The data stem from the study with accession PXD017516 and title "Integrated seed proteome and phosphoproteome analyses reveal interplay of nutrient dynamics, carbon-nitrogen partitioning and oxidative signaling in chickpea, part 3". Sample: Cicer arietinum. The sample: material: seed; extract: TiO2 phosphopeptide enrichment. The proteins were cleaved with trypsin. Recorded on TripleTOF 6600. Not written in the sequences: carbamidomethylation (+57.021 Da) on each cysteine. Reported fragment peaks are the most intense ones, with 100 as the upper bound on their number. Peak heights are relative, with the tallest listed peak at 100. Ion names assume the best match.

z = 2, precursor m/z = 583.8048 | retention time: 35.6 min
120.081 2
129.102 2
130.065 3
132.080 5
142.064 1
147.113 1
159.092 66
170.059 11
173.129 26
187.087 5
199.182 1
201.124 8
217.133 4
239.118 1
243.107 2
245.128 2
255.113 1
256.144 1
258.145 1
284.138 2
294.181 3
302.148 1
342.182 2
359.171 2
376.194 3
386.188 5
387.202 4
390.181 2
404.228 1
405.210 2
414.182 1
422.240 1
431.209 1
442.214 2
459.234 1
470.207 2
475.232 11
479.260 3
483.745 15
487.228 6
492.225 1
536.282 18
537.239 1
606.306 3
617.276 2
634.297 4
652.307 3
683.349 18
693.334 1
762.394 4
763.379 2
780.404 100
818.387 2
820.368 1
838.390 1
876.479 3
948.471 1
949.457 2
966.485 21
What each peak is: imm(F) (120.081), y1-H2O (129.102), y1 (147.113), imm(W) (159.092), a2 (173.129), b2 (201.124), int. PF-CO (217.133), int. GGQ (243.107), int. PF (245.128), int. WP-CO (256.144), int. WP (284.138), y2 (294.181), int. PFG (302.148), y6++ (342.182), int. PFGG (359.171), b3 (387.202), y3-H2O (404.228), y3-NH3 (405.210), y3 (422.240), int. WPF (431.209), y8-NH3++ (475.232), y4 (479.260), y8++ (483.745), int. PFGGQ (487.228), y5 (536.282), int. PFGGQF (634.297), y6 (683.349), y7-NH3 (763.379), y7 (780.404), y8-NH3 (949.457), y8 (966.485)
Ranked matches: {"SIWPFGGQFK": "99%"}
Monoisotopic mass: 1165.5920 Da; Precursor error: +2.6 ppm; Bonds covered: 8 of 9; Protein match: Sucrose-binding protein-like (LOC101499776, A0A1S2XVJ8); Protein positions: 275-284; Precursor neutral mass: 1165.595 Da; Stretches of unproven order: S1-I2